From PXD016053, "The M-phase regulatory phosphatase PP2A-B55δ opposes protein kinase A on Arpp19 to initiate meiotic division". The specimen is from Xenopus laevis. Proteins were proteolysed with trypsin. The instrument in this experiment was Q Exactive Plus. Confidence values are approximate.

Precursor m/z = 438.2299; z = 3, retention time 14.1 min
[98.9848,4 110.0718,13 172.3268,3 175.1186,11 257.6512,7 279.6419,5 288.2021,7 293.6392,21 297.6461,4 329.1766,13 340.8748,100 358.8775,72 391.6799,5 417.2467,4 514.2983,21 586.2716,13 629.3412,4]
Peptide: HRYEVNPELR
Confidence: 99%
Other possibilities: none found
Molecular formula: C57H89N19O17
Matched intensity: 33%
Bonds covered: 5 of 9
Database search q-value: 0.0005
Precursor neutral mass: 1311.668 Da
Fragment ions: 110.0718 (imm. H), 175.1186 (y1), 257.6512 (y4++), 288.2021 (y2), 293.6392 (b4++), 391.6799 (b6-NH3++), 417.2467 (y3), 514.2983 (y4), 586.2716 (b4)